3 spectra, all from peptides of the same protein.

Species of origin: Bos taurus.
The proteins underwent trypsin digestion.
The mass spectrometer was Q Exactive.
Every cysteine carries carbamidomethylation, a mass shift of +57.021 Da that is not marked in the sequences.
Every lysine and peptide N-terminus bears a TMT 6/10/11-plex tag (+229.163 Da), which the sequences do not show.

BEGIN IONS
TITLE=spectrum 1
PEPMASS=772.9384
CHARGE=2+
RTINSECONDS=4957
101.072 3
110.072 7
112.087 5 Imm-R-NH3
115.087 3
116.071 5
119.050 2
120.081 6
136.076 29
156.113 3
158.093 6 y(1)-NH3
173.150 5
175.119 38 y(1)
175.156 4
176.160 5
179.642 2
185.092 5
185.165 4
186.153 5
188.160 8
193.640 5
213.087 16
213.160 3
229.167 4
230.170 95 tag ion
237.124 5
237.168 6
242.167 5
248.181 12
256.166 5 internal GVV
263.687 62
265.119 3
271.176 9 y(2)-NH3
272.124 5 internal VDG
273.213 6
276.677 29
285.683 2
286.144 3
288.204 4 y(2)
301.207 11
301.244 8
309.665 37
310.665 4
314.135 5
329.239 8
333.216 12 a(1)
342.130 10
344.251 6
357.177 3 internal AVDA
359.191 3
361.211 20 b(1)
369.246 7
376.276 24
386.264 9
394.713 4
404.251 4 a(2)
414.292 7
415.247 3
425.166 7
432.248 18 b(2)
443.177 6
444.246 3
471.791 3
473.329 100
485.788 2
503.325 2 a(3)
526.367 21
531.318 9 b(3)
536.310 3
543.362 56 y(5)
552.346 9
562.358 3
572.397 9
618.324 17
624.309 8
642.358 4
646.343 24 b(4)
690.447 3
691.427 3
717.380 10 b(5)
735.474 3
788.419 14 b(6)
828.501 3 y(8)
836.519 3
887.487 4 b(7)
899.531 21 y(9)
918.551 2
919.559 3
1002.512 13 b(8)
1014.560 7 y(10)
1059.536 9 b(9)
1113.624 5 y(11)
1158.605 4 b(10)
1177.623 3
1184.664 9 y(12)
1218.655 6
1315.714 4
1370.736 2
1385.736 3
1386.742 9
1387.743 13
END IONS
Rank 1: MAVDAAVDGVVIR
Confidence: confident, 99%
Other candidates: none close

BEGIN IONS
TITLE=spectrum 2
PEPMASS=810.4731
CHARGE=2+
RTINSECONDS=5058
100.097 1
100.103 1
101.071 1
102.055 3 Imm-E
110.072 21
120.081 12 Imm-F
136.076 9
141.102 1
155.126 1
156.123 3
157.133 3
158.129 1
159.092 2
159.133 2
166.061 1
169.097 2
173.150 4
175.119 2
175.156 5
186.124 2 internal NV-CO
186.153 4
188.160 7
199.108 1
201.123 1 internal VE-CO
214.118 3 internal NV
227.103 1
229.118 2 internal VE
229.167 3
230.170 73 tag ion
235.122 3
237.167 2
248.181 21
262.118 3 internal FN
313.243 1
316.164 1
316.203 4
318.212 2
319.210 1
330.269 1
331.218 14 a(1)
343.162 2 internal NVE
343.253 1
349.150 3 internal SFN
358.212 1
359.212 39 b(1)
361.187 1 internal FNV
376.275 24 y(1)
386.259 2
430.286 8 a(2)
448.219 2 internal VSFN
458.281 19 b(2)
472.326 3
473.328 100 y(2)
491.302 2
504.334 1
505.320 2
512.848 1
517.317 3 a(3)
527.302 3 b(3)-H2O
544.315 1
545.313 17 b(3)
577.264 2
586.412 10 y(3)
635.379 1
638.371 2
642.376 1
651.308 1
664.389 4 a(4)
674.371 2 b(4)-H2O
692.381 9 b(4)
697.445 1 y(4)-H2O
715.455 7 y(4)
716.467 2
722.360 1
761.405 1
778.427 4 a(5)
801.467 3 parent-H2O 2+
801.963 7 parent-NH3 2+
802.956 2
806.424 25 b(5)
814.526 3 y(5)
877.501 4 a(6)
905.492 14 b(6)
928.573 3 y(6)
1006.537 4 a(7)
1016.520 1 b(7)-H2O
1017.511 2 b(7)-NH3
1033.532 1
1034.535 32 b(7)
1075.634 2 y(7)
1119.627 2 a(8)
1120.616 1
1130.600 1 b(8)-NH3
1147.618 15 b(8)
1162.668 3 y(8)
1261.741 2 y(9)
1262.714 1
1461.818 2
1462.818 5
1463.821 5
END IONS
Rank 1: EVSFNVEIPK
Confidence: confident, 99%
Other candidates: none close

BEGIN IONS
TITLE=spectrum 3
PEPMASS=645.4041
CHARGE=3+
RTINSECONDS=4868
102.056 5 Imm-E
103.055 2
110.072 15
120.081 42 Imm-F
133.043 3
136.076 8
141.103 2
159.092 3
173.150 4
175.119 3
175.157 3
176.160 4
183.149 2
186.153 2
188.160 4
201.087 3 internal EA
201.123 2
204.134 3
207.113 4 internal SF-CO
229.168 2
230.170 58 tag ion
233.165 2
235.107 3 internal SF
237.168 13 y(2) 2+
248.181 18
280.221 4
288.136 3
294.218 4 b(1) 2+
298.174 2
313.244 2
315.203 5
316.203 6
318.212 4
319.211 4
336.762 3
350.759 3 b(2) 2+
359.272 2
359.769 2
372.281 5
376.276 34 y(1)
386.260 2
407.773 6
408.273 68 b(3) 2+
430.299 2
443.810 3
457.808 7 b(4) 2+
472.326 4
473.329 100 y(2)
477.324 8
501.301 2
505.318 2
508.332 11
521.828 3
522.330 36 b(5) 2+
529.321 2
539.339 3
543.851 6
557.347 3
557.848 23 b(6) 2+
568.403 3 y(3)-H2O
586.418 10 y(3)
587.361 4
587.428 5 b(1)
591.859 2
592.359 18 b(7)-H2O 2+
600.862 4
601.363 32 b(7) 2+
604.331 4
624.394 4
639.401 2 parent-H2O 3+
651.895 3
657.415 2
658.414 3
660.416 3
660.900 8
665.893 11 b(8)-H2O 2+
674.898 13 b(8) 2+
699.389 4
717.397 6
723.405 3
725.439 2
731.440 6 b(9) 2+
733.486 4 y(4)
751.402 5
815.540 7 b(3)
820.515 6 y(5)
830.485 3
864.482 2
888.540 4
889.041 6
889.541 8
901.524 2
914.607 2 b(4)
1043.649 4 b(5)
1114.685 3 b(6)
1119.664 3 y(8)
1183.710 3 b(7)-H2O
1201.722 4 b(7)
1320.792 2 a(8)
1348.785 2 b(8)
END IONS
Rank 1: KLDVEASFLPK
Confidence: confident, 99%
Other candidates: none close

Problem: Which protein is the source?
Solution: Inter-alpha-trypsin inhibitor heavy chain H1 (ITIH1, Q0VCM5).

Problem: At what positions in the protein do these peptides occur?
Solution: MAVDAAVDGVVIR (37-49), EVSFNVEIPK (79-88), KLDVEASFLPK (199-209).

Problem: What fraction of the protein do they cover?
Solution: 34 of 906 residues covered (4%).